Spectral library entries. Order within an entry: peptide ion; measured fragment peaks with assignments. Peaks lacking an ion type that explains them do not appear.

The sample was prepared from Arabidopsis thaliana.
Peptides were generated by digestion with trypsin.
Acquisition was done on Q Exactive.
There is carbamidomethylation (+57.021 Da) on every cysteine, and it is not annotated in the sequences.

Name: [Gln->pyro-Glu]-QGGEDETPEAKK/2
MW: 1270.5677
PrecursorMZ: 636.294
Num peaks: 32
129.103 430 y1-H2O+
130.087 134 y1-NH3+
141.066 27 a2+
147.114 255 y1+
169.062 58 b2+
198.088 51 a3+
226.083 26 b3+
244.095 27 int. GGE
275.208 110 y2+
284.088 114 int. GED-H2O
298.143 94 int. PEA
302.100 91 int. GED
327.131 27 a4+
328.153 54 int. ETP
346.124 45 int. DET
346.246 148 y3+
355.127 76 b4+
426.238 108 int. PEAK
452.141 106 b5-H2O+
470.153 135 b5+
554.340 22 y5-H2O+
572.268 999 y11-NH3++
599.195 27 b6+
627.293 59 precursor-H2O++
627.791 80 precursor-H2O++ 13C
673.391 219 y6+
682.234 50 b7-H2O+
700.249 49 b7+
784.426 77 y7-H2O+
802.434 128 y7+
899.445 44 y8-H2O+
917.457 162 y8+
Confidence in the match: 0.99

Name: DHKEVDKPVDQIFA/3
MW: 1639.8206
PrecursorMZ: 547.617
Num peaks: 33
120.082 999 F immonium
169.135 102 int. PV-CO
197.130 70 int. PV
214.156 37 int. QI-CO
225.100 42 a2+
235.084 17 b2-H2O+
237.125 261 y2+
242.152 22 int. QI
244.094 80 int. DQ
253.095 266 b2+
312.157 70 int. PVD
363.180 22 b3-H2O+
381.191 30 b3+
426.718 17 b7++
482.236 21 a4+
492.225 25 b4-H2O+
510.233 65 b4+
524.776 59 b9++
553.303 11 int. PVDQI
573.290 27 b10-H2O++
582.294 49 b10++
591.297 36 b5-H2O+
609.306 68 b5+
637.316 51 b11-H2O++
637.812 90 b11-NH3++
646.322 142 b11++
693.859 17 b12-H2O++
694.351 23 b12-NH3++
702.864 41 b12++
724.329 60 b6+
852.430 69 b7+
1048.546 24 b9+
1291.639 11 b11+
Confidence in the match: 0.99